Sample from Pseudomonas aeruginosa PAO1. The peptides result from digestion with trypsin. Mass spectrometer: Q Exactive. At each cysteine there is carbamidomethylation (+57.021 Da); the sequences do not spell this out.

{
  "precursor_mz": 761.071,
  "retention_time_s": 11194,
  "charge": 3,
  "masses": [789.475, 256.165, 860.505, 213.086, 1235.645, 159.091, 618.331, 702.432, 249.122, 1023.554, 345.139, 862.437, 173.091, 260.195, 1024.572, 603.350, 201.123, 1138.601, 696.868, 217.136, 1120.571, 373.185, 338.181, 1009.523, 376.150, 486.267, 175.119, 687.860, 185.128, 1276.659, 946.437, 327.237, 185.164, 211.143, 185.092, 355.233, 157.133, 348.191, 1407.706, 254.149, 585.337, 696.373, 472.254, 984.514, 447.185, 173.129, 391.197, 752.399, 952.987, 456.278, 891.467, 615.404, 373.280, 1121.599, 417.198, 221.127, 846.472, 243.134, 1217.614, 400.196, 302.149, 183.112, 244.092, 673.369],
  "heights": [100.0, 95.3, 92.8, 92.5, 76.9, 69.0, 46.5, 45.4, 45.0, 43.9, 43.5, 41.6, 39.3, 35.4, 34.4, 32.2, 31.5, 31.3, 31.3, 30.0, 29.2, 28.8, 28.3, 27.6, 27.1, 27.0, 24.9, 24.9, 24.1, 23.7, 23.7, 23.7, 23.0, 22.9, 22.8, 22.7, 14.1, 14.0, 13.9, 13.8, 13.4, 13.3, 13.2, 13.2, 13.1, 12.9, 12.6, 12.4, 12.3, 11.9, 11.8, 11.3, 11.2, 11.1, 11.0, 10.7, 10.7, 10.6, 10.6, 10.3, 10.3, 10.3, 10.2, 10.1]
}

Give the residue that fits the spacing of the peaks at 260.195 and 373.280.
Gap 113.085: leucine or isoleucine (L/I), residue mass 113.084.

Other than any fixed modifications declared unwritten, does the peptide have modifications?
No, none to report.

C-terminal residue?
K, lysine.

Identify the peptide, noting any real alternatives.
#1 AALVTFVTAGDPDYASSLEILK, 99%

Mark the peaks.
internal AGD at 244.092; b3 at 256.165; y2 at 260.195; a4 at 327.237; internal TAGD at 345.139; internal VTF at 348.191; b4 at 355.233; y3 at 373.280; internal PDY at 376.150; internal SSLE at 417.198; internal PDYA at 447.185; b5 at 456.278; b6-H2O at 585.337; b6 at 603.350; y5 at 615.404; y11++ at 618.331; b7 at 702.432; y7 at 789.475; y8 at 860.505; y9 at 1023.554; y10-H2O at 1120.571; y10 at 1138.601; y11 at 1235.645; y13 at 1407.706

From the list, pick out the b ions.
b3, b4, b5, b6 and b7.

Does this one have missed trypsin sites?
It has none.